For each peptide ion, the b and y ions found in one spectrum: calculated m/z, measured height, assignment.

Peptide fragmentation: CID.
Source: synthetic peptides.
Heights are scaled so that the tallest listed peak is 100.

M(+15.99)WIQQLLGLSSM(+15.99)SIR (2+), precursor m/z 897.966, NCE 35
<pre>
- 288.203: 1 [y2+]
- 334.122: 7 [b2+]
- 375.235: 6 [y3+]
- 447.206: 14 [b3+]
- 490.266: 1 [y9++]
- 522.270: 4 [y4+]
- 575.265: 4 [b4+]
- 609.302: 23 [y5+]
- 696.334: 82 [y6+]
- 703.323: 6 [b5+]
- 731.408: 3 [y13++]
- 809.419: 18 [y7+]
- 816.407: 23 [b6+]
- 824.448: 3 [y14++]
- 866.440: 100 [y8+]
- 929.491: 34 [b7+]
- 979.524: 39 [y9+]
- 986.513: 10 [b8+]
- 1092.608: 19 [y10+]
- 1099.597: 41 [b9+]
- 1186.629: 13 [b10+]
- 1220.667: 19 [y11+]
- 1273.661: 1 [b11+]
- 1348.725: 29 [y12+]
- 1420.696: 5 [b12+]
- 1461.809: 10 [y13+]
- 1507.728: 1 [b13+]
- 1620.812: 5 [b14+]
- 1647.889: 2 [y14+]
</pre>

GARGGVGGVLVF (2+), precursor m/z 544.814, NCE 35
<pre>
- 166.086: 4 [y1+]
- 249.643: 1 [b6++]
- 265.155: 17 [y2+]
- 278.154: 1 [b7++]
- 285.167: 2 [b3+]
- 342.188: 1 [b4+]
- 356.198: 2 [b9++]
- 378.239: 4 [y3+]
- 399.210: 4 [b5+]
- 412.741: 51 [b10++]
- 462.275: 100 [b11++]
- 477.307: 1 [y4+]
- 498.278: 5 [b6+]
- 516.303: 5 [y11++]
- 534.329: 1 [y5+]
- 555.300: 2 [b7+]
- 591.350: 1 [y6+]
- 612.321: 1 [b8+]
- 690.419: 1 [y7+]
- 711.390: 16 [b9+]
- 747.440: 1 [y8+]
- 804.461: 1 [y9+]
- 824.474: 49 [b10+]
- 923.542: 8 [b11+]
- 960.562: 1 [y10+]
</pre>

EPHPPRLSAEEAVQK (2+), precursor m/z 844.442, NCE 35
<pre>
- 275.171: 1 [y2+]
- 364.162: 3 [b3+]
- 374.240: 1 [y3+]
- 414.230: 3 [b7++]
- 431.219: 2 [y8++]
- 445.277: 2 [y4+]
- 457.746: 1 [b8++]
- 493.264: 2 [b9++]
- 558.267: 5 [b5+]
- 574.320: 4 [y5+]
- 614.338: 4 [y11++]
- 622.307: 2 [b11++]
- 662.865: 19 [y12++]
- 703.362: 12 [y6+]
- 707.360: 6 [b13++]
- 714.368: 2 [b6+]
- 731.394: 69 [y13++]
- 771.389: 21 [b14++]
- 774.399: 8 [y7+]
- 779.920: 100 [y14++]
- 827.452: 77 [b7+]
- 861.431: 1 [y8+]
- 914.484: 1 [b8+]
- 974.515: 1 [y9+]
- 985.521: 2 [b9+]
- 1114.564: 3 [b10+]
- 1130.616: 1 [y10+]
- 1227.669: 4 [y11+]
- 1243.607: 1 [b11+]
- 1314.644: 2 [b12+]
- 1324.722: 11 [y12+]
- 1413.712: 3 [b13+]
- 1461.781: 1 [y13+]
- 1541.771: 2 [b14+]
- 1558.834: 2 [y14+]
</pre>

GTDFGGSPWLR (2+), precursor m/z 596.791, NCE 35
<pre>
- 175.119: 4 [y1+]
- 274.103: 11 [b3+]
- 288.203: 5 [y2+]
- 358.198: 1 [y6++]
- 421.172: 20 [b4+]
- 460.243: 15 [y8++]
- 474.282: 6 [y3+]
- 478.193: 20 [b5+]
- 517.756: 19 [y9++]
- 535.215: 9 [b6+]
- 568.280: 9 [y10++]
- 571.335: 72 [y4+]
- 622.247: 29 [b7+]
- 658.367: 21 [y5+]
- 715.389: 44 [y6+]
- 719.299: 2 [b8+]
- 772.410: 100 [y7+]
- 905.379: 4 [b9+]
- 919.478: 24 [y8+]
- 1018.463: 7 [b10+]
- 1034.505: 9 [y9+]
</pre>

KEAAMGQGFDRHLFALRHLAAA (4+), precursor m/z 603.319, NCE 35
<pre>
- 213.463: 1 [y6+++]
- 232.129: 1 [y3+]
- 251.157: 1 [y7+++]
- 258.145: 1 [b2+]
- 266.133: 1 [b5++]
- 274.836: 1 [y8+++]
- 319.690: 1 [y6++]
- 323.859: 1 [y9+++]
- 329.182: 1 [b3+]
- 345.213: 1 [y4+]
- 361.554: 1 [y10+++]
- 376.232: 1 [y7++]
- 387.184: 1 [b8++]
- 397.857: 1 [b11+++]
- 400.219: 2 [b4+]
- 407.240: 1 [y11+++]
- 443.544: 2 [b12+++]
- 459.274: 7 [y12+++]
- 481.238: 9 [b13+++]
- 482.272: 4 [y5+]
- 485.285: 5 [y9++]
- 497.616: 3 [y13+++]
- 518.232: 2 [b10++]
- 530.261: 14 [b14+++]
- 531.260: 4 [b5+]
- 541.827: 23 [y10++]
- 546.639: 6 [y14+++]
- 553.940: 9 [b15+++]
- 565.646: 3 [y15+++]
- 588.281: 6 [b6+]
- 591.635: 10 [b16+++]
- 596.282: 1 [b11++]
- 608.332: 3 [y16+++]
- 610.357: 1 [y11++]
- 627.339: 6 [y17+++]
- 638.373: 8 [y6+]
- 643.669: 6 [b17+++]
- 664.812: 13 [b12++]
- 671.020: 7 [y18+++]
- 688.407: 7 [y12++]
- 689.355: 66 [b18+++]
- 694.699: 4 [y19+++]
- 716.340: 3 [b7+]
- 718.378: 44 [y20+++]
- 721.354: 27 [b13++]
- 727.050: 19 [b19+++]
- 745.921: 7 [y13++]
- 750.729: 100 [b20+++]
- 751.457: 66 [y7+]
- 773.361: 2 [b8+]
- 774.408: 37 [b21+++]
- 794.888: 3 [b14++]
- 819.455: 4 [y14++]
- 822.494: 12 [y8+]
- 830.407: 4 [b15++]
- 847.966: 14 [y15++]
- 886.949: 1 [b16++]
- 920.429: 1 [b9+]
- 940.506: 5 [y17++]
- 964.999: 1 [b17++]
- 969.563: 10 [y9+]
- 1006.026: 3 [y18++]
- 1033.529: 1 [b18++]
- 1035.456: 3 [b10+]
- 1041.544: 1 [y19++]
- 1082.647: 1 [y10+]
- 1090.071: 1 [b19++]
- 1191.557: 1 [b11+]
- 1219.706: 1 [y11+]
</pre>

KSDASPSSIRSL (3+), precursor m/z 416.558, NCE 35
<pre>
- 132.102: 10 [y1+]
- 166.084: 1 [b3++]
- 188.121: 1 [y3++]
- 216.134: 2 [b2+]
- 219.134: 9 [y2+]
- 245.119: 3 [b5++]
- 288.179: 19 [y5++]
- 293.645: 6 [b6++]
- 331.161: 3 [b3+]
- 337.161: 18 [b7++]
- 375.235: 22 [y3+]
- 380.222: 31 [y7++]
- 380.677: 32 [b8++]
- 402.198: 12 [b4+]
- 423.738: 1 [y8++]
- 437.219: 5 [b9++]
- 459.256: 2 [y9++]
- 488.319: 20 [y4+]
- 489.230: 37 [b5+]
- 515.270: 11 [b10++]
- 516.770: 7 [y10++]
- 558.786: 100 [b11++]
- 560.286: 17 [y11++]
- 575.351: 24 [y5+]
- 586.283: 4 [b6+]
- 662.383: 5 [y6+]
- 673.315: 9 [b7+]
- 759.436: 1 [y7+]
- 760.347: 2 [b8+]
</pre>

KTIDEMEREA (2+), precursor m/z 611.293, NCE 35
<pre>
- 219.098: 1 [y2+]
- 230.150: 3 [b2+]
- 294.155: 1 [b5++]
- 318.145: 1 [y5++]
- 343.234: 4 [b3+]
- 375.199: 10 [y3+]
- 382.666: 1 [y6++]
- 424.197: 1 [b7++]
- 440.179: 6 [y7++]
- 458.261: 19 [b4+]
- 496.721: 6 [y8++]
- 502.247: 14 [b8++]
- 504.241: 10 [y4+]
- 547.245: 7 [y9++]
- 566.769: 100 [b9++]
- 587.304: 15 [b5+]
- 635.282: 17 [y5+]
- 718.344: 3 [b6+]
- 764.324: 44 [y6+]
- 847.387: 6 [b7+]
- 879.351: 30 [y7+]
- 992.435: 38 [y8+]
- 1003.488: 8 [b8+]
- 1093.483: 59 [y9+]
- 1132.530: 1 [b9+]
</pre>

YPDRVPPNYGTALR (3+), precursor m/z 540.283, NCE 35
<pre>
- 175.119: 2 [y1+]
- 180.124: 1 [y3++]
- 230.648: 1 [y4++]
- 259.158: 1 [y5++]
- 261.123: 6 [b2+]
- 266.629: 1 [b4++]
- 288.203: 4 [y2+]
- 316.164: 4 [b5++]
- 340.690: 8 [y6++]
- 359.240: 15 [y3+]
- 364.690: 29 [b6++]
- 376.150: 3 [b3+]
- 397.711: 1 [y7++]
- 413.216: 17 [b7++]
- 446.238: 4 [y8++]
- 460.288: 25 [y4+]
- 470.238: 43 [b8++]
- 494.764: 78 [y9++]
- 517.309: 100 [y5+]
- 532.251: 12 [b4+]
- 544.298: 1 [y10++]
- 551.769: 26 [b9++]
- 580.280: 22 [b10++]
- 622.349: 11 [y11++]
- 630.804: 5 [b11++]
- 631.320: 75 [b5+]
- 666.323: 4 [b12++]
- 679.862: 37 [y12++]
- 680.373: 74 [y6+]
- 722.865: 3 [b13++]
- 728.373: 81 [b6+]
- 728.389: 81 [y13++]
- 794.416: 13 [y7+]
- 825.425: 1 [b7+]
- 891.468: 16 [y8+]
- 939.468: 19 [b8+]
- 988.521: 2 [y9+]
- 1087.589: 1 [y10+]
- 1102.532: 1 [b9+]
- 1159.553: 1 [b10+]
- 1331.638: 1 [b12+]
</pre>

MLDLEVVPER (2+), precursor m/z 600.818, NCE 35
<pre>
- 175.119: 4 [y1+]
- 245.132: 8 [b2+]
- 300.179: 3 [y5++]
- 304.162: 2 [y2+]
- 360.159: 19 [b3+]
- 401.214: 100 [y3+]
- 421.243: 1 [y7++]
- 473.243: 17 [b4+]
- 478.756: 1 [y8++]
- 500.283: 55 [y4+]
- 535.298: 5 [y9++]
- 701.354: 42 [b6+]
- 728.394: 39 [y6+]
- 800.422: 56 [b7+]
- 841.478: 11 [y7+]
- 897.475: 1 [b8+]
- 956.505: 31 [y8+]
- 1026.518: 3 [b9+]
- 1069.589: 2 [y9+]
</pre>

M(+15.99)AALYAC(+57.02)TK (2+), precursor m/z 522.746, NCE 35
<pre>
- 147.113: 1 [y1+]
- 219.080: 40 [b2+]
- 240.118: 1 [y4++]
- 248.160: 3 [y2+]
- 290.117: 41 [b3+]
- 321.649: 1 [y5++]
- 378.191: 1 [y6++]
- 403.201: 30 [b4+]
- 408.191: 11 [y3+]
- 413.710: 2 [y7++]
- 479.228: 37 [y4+]
- 566.264: 14 [b5+]
- 637.301: 7 [b6+]
- 642.292: 90 [y5+]
- 755.376: 100 [y6+]
- 797.332: 3 [b7+]
- 826.413: 65 [y7+]
- 897.450: 5 [y8+]
- 898.380: 5 [b8+]
</pre>